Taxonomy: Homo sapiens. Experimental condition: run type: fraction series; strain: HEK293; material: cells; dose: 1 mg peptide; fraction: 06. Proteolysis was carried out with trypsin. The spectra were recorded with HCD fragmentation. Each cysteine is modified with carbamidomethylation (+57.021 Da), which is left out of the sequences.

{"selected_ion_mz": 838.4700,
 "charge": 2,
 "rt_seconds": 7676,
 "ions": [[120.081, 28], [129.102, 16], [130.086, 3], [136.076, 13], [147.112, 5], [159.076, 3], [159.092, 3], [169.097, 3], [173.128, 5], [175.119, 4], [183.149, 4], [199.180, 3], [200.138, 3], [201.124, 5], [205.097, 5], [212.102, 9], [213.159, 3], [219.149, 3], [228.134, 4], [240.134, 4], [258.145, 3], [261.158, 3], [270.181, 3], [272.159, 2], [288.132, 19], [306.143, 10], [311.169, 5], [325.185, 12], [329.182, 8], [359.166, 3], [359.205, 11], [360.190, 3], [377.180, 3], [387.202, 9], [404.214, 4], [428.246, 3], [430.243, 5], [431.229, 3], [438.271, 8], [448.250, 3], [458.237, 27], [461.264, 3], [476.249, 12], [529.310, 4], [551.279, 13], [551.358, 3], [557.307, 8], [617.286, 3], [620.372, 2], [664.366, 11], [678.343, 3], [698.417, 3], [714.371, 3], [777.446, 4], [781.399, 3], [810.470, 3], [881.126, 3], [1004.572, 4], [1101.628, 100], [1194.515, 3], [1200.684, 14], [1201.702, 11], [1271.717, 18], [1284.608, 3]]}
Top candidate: FGTVAVPNILLFQ(+0.98)GAK
Probability: 99%
PTMs: deamidation on Q13
Intensity explained: 75%
Bond coverage: 11 of 15
From protein: Thioredoxin domain-containing protein 15 (TXNDC15, Q96J42)
Protein positions: 257-272
Protein's organism: Homo sapiens
Neutral mass: 1674.925 Da
Marked peaks:
147.112: y1+
404.214: y4+
551.279: y5+
664.366: y6+
777.446: y7+
1004.572: y9+
1101.628: y10+
1200.684: y11+
1271.717: y12+
205.097: b2+
306.143: b3+
476.249: b5+
129.102: y1-H2O+
130.086: y1-NH3+
200.138: y2-H2O+
201.124: y2-NH3+
258.145: y3-NH3+
288.132: b3-H2O+
387.202: b4-H2O+
458.237: b5-H2O+
557.307: b6-H2O+
159.076: GT internal
212.102: PN internal
228.134: NI internal
261.158: LF internal
270.181: VAV internal
272.159: TVA internal
311.169: VPN internal
325.185: PNI internal
329.182: GTVA internal
438.271: PNIL internal
698.417: PNILLF internal
120.081: imm. F